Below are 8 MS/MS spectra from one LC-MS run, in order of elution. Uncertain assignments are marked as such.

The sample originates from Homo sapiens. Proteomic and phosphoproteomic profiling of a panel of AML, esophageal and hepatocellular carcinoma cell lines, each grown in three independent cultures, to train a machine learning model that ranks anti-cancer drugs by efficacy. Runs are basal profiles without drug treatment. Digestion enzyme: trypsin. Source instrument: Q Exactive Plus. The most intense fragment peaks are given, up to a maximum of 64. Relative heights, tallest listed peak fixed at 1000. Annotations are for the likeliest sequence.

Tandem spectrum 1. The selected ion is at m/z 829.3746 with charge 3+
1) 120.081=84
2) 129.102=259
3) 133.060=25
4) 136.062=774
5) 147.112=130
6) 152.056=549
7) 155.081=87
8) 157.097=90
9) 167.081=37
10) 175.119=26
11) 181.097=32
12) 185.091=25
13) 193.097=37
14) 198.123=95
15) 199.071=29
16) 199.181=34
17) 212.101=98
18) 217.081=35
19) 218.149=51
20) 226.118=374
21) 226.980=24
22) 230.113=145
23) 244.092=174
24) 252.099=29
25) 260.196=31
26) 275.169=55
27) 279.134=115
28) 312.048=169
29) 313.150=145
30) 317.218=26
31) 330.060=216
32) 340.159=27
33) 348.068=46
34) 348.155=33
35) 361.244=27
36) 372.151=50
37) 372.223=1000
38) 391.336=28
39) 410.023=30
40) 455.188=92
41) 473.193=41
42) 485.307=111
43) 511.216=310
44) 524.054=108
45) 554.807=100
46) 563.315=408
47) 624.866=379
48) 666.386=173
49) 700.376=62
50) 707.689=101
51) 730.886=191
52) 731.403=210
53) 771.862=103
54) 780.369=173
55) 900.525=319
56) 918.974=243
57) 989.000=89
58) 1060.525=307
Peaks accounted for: y1+ +K (147.11), y2+ +A (218.15), y3+ +G (275.17), y4+ +P (372.22), y5+ +L (485.31), y11++ (563.32), b2+ +DQ (244.09), b3+ +Q (372.15), b4+ +T (473.19), y1-H2O+ (129.10), y11-NH3++ (554.81), b4-H2O+ (455.19), internal PGA (226.12), internal PQS (313.15), imm F (120.08)
Putative peptide: DQQTQTS[Phospho]FSEEPQSSQLLPGAK (prob. 0.35); or DQQTQTSFS[Phospho]EEPQSSQLLPGAK (prob. 0.25); or DQQTQT[Phospho]SFSEEPQSSQLLPGAK (prob. 0.25); or anything else (prob. 0.15)
These differ only in where the modification sits.
Neutral mass: 2485.102 Da

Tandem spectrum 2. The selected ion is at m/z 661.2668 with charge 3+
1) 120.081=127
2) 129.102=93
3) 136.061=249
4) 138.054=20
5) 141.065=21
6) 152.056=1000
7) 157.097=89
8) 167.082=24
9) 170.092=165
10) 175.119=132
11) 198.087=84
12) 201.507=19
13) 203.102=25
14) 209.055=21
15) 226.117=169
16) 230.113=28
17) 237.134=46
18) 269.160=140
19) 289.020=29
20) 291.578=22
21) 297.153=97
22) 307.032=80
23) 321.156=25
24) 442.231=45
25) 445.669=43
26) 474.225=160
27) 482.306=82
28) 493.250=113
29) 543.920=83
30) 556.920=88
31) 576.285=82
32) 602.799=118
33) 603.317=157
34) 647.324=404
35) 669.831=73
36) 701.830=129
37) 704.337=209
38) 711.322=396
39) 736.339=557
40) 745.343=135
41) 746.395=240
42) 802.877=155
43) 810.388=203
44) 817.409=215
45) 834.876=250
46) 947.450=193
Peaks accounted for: y1+ +R (175.12), y4+ +GNF (493.25), y6+ +AM[Oxidation] (711.32), y7+ +V (810.39), y8+ +H (947.45), y8++ (474.23), y11++ +GSI (602.80), b2+ +VG (157.10), y5-CH4SO+ (576.29), y6-CH4SO+ (647.32), y7-CH4SO+ (746.40), y8-CH4SO++ (442.23), y13-H3PO4++ (701.83), y14-H3PO4++ (745.34), b3-H3PO4+ (226.12), b4-H3PO4+ (297.15), a2+ (129.10), imm F (120.08)
Putative peptide: VGS[Phospho]ASS[Phospho]EGSIHVAM[Oxidation]GNFR (prob. 0.90); or VGS[Phospho]AS[Phospho]SEGSIHVAM[Oxidation]GNFR (prob. 0.05)
These differ only in where the modification sits.
Bond coverage: 7 of 17; Neutral mass: 1980.779 Da; Residues the ladder does not order: V1-G2, S3-E7, G8-I10, A13-M14, G15-F17

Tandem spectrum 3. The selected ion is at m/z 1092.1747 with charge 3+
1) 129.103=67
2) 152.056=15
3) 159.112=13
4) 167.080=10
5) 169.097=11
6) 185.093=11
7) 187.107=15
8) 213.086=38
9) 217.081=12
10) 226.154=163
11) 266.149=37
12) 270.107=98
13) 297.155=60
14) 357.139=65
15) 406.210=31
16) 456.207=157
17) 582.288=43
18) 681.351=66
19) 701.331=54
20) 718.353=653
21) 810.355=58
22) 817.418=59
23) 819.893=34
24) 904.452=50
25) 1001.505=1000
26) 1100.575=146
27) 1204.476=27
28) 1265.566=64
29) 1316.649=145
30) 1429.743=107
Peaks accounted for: y4+ (406.21), y7+ +PTN (718.35), y8+ +V (817.42), y9+ +S (904.45), y10+ +P (1001.51), y11+ +V (1100.58), y13+ +SE (1316.65), y14+ +L (1429.74), b2+ +VS (187.11), b5+ +GPD (456.21), b7+ +PK (681.35), y1-H2O+ (129.10), y7-NH3+ (701.33), b2-H2O+ (169.10), a2+ (159.11), internal PS-H2O (167.08), internal PS (185.09), internal PD (213.09), internal SE (217.08), internal PK (226.15), internal GPD (270.11), internal PAQ (297.16), internal SGPD (357.14)
Putative peptide: VSGPDPKPGSNC[Carbamidomethyl]S[Phospho]PAQSVLSEVPSVPTNGMAK (prob. 0.65); or VSGPDPKPGS[Phospho]NC[Carbamidomethyl]SPAQSVLSEVPSVPTNGMAK (prob. 0.15); or VSGPDPKPGSNC[Carbamidomethyl]SPAQS[Phospho]VLSEVPSVPTNGMAK (prob. 0.10)
These differ only in where the modification sits.
Neutral mass: 3273.502 Da

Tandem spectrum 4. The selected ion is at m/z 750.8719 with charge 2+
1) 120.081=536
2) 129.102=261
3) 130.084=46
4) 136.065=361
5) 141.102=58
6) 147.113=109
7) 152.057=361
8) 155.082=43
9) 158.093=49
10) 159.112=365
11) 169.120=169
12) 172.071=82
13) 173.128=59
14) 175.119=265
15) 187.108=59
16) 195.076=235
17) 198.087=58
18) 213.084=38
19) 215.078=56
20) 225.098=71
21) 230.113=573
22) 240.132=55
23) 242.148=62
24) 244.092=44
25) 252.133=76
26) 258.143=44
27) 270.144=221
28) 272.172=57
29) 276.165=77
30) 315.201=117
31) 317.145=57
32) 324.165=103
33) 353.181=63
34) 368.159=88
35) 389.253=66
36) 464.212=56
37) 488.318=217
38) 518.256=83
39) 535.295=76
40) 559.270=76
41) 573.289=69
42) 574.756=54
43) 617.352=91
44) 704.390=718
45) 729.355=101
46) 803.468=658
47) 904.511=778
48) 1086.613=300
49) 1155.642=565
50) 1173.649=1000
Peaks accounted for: y1+ +R (175.12), y2+ +T (276.17), y3+ +L (389.25), y4+ +V (488.32), y5+ +E (617.35), y6+ +S (704.39), y7+ +V (803.47), y8+ +T (904.51), b2+ +TQ (230.11), b3+ +S (317.15), y1-NH3+ (158.09), y10-H3PO4+ (1086.61), y11-H3PO4+ (1173.65), b2-NH3+ (213.08), internal VS-CO (159.11), internal VS (187.11)
Putative peptide: TQSS[Phospho]LTVSEVLTR (prob. 0.98)
Bond coverage: 10 of 12; Neutral mass: 1499.729 Da; Residues the ladder does not order: T1-Q2, S4-L5

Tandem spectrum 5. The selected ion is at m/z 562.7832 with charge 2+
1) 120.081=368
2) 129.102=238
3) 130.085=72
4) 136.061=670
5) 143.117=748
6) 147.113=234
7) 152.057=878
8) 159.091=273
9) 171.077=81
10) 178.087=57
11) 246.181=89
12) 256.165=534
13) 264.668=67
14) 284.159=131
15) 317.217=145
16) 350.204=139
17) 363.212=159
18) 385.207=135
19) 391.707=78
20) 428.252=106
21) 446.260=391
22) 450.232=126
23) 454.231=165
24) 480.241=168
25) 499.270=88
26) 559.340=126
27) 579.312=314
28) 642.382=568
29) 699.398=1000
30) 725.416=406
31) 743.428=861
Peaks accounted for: y1+ +K (147.11), y2+ +V (246.18), y3+ +A (317.22), y4+ +E (446.26), y5+ +I (559.34), b2+ +[Acetyl]-AG (171.08), b3+ +I (284.16), b4+ +T (385.21), y1-H2O+ (129.10), y1-NH3+ (130.09), y4-H2O+ (428.25), y6-H3PO4+ (642.38), y7-H3PO4+ (743.43), a3+ (256.17)
Putative peptide: [Acetyl]-AGITT[Phospho]IEAVK (prob. 0.98)
Bond coverage: 8 of 9; Neutral mass: 1123.552 Da; Residues the ladder does not order: A1-G2

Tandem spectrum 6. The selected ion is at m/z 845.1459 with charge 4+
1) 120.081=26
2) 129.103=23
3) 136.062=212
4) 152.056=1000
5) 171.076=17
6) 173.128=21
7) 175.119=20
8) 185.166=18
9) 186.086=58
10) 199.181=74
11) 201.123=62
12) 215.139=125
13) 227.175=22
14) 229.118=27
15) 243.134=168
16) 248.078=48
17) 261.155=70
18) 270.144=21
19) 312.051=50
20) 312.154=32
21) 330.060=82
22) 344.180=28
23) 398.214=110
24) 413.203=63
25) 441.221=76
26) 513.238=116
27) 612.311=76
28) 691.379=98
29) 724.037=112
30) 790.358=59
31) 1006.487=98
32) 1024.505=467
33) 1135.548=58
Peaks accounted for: y2+ +NK (261.16), y3+ +H (398.21), y4+ +D (513.24), y5+ +V (612.31), y9+ (1024.51), b2+ +IE (243.13), b3+ +T (344.18), y1-H2O+ (129.10), y9-H2O+ (1006.49), y14-H3PO4++ (790.36), b4-H2O+ (413.20), a2+ (215.14), internal SI-CO (173.13), internal GQ (186.09), internal II-CO (199.18), internal SI (201.12), internal II (227.18), internal ID (229.12)
Putative peptide: IETSIGQSTVIIDLTEDS[Phospho]NEQPDSLVDHNK (prob. 0.45); or IETS[Phospho]IGQSTVIIDLTEDSNEQPDSLVDHNK (prob. 0.15); or IETSIGQS[Phospho]TVIIDLTEDSNEQPDSLVDHNK (prob. 0.10); or IETSIGQSTVIIDLT[Phospho]EDSNEQPDSLVDHNK (prob. 0.05); or anything else (prob. 0.25)
These differ only in where the modification sits.
Neutral mass: 3376.554 Da

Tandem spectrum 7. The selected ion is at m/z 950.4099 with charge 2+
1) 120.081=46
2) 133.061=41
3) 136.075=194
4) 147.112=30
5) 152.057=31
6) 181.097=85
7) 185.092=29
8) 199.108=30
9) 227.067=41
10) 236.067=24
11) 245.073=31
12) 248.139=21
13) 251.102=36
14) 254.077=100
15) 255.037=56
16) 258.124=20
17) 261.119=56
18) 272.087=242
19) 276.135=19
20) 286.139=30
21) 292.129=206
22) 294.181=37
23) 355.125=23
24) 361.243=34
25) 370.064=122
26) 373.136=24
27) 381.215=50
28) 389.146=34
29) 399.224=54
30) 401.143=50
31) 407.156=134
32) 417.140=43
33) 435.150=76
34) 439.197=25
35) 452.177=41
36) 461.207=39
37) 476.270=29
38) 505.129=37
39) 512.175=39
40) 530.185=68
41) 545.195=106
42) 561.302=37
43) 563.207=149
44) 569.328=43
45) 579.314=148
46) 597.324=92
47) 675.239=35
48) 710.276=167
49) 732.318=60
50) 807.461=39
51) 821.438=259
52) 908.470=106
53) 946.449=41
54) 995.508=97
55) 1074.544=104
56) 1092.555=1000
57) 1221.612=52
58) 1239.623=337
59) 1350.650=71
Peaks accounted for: y1+ +K (147.11), y3+ +TL (361.24), y4+ +D (476.27), y7+ +PFT (821.44), y8+ +S (908.47), y9+ +S (995.51), y10+ +P (1092.56), y11+ +F (1239.62), b2+ +SS[Phospho] (255.04), b3+ +D (370.06), y10-H2O+ (1074.54), y11-H2O+ (1221.61), y12-NH3+ (1350.65), b3-H3PO4+ (272.09), b4-H3PO4+ (435.15), b5-H3PO4+ (563.21), b6-H3PO4+ (710.28), internal PS (185.09), internal QF-CO (248.14), internal QF (276.14), internal YQ (292.13), internal DYQ (407.16), internal YQF (439.20), imm F (120.08), imm Y (136.08)
Putative peptide: SS[Phospho]DYQFPSSPFTDTLK (prob. 0.55); or S[Phospho]SDYQFPSSPFTDTLK (prob. 0.45)
These differ only in where the modification sits.
Neutral mass: 1898.805 Da

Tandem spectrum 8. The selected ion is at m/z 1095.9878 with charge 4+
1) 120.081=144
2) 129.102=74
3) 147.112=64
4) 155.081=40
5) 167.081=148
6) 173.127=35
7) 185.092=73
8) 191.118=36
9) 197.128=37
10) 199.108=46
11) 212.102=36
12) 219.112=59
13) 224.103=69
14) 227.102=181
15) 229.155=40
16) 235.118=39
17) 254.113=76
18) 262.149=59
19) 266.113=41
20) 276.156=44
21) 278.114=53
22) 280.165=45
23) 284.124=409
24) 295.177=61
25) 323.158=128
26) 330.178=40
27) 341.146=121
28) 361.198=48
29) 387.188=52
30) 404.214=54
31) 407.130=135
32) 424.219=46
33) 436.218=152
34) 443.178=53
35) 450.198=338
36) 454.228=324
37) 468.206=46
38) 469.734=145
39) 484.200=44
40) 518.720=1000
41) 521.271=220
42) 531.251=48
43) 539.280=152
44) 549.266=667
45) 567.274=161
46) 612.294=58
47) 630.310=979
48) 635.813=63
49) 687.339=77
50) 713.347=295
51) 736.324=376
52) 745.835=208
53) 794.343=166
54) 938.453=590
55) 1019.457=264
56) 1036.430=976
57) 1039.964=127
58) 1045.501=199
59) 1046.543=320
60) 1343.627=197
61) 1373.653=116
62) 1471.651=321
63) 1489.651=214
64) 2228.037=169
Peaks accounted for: y1+ +K (147.11), y2+ +E (276.16), y3+ +Q (404.21), y5+ +PE (630.31), y8+ +PQT[Phospho] (1036.43), y8++ (518.72), b2+ +FA (219.11), b13+ (1343.63), b21+ (2228.04), y1-H2O+ (129.10), y3-NH3+ (387.19), y5-H2O+ (612.29), y6-H3PO4+ (713.35), y8-H3PO4+ (938.45), y8-H3PO4++ (469.73), y13-H2O+ (1489.65), a2+ (191.12), internal PG (155.08), internal PS-H2O (167.08), internal PS (185.09), internal VP (197.13), internal PT (199.11), internal PE (227.10), internal PH (235.12), internal PEG-H2O (266.11), internal PEG (284.12), internal PQT[Phospho] (407.13), internal PTED (443.18), imm F (120.08)
Putative peptide: FATSLPHFPGC[Carbamidomethyl]AGPTEDELSLPEGPS[Phospho]VPSSSLPQT[Phospho]PEQEK (prob. 0.25); or FATSLPHFPGC[Carbamidomethyl]AGPTEDELSLPEGPSVPSS[Phospho]SLPQT[Phospho]PEQEK (prob. 0.15); or FATSLPHFPGC[Carbamidomethyl]AGPTEDELSLPEGPSVPS[Phospho]SSLPQT[Phospho]PEQEK (prob. 0.15); or anything else (prob. 0.45)
These differ only in where the modification sits.
Neutral mass: 4379.922 Da